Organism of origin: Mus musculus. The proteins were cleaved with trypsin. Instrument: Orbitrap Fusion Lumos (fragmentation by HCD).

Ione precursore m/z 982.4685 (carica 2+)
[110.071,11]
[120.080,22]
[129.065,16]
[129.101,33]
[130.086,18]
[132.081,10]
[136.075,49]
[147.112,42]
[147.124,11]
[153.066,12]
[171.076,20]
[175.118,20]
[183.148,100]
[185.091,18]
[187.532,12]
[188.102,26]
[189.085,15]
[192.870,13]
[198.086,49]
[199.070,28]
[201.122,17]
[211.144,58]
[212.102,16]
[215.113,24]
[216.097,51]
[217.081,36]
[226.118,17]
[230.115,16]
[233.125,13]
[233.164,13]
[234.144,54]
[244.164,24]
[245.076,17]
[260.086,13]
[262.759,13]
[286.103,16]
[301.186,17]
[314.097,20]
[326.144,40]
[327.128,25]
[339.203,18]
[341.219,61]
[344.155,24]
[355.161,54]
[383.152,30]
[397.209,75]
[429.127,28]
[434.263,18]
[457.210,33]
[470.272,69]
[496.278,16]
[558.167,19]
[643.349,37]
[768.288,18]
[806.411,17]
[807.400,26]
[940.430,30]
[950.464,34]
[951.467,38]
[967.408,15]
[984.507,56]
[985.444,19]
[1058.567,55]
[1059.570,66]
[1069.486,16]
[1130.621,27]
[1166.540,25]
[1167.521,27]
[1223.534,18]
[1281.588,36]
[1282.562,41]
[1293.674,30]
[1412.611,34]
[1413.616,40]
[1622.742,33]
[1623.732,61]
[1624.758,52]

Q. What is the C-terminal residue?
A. Lysine, K.

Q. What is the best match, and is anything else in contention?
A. NTQPIMNTNGSYFVYSK
Estimated probability: 99%
Alternative assignments: -

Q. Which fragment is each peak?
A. 147.112 = y1+ | 234.144 = y2+ | 397.209 = y3+ | 496.278 = y4+ | 643.349 = y5+ | 806.411 = y6+ | 950.464 = y8+ | 216.097 = b2+ | 344.155 = b3+ | 129.101 = y1-H2O+ | 130.086 = y1-NH3+ | 198.086 = b2-H2O+ | 199.070 = b2-NH3+ | 326.144 = b3-H2O+ | 327.128 = b3-NH3+ | 188.102 = a2+ | 339.203 = internal QPI | 120.080 = immonium F | 136.075 = immonium Y | 951.467 = y8+ isotope

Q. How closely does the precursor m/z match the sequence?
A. Since the calculated m/z is 982.4646, the error works out to +4.0 ppm.

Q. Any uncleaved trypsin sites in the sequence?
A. No missed sites.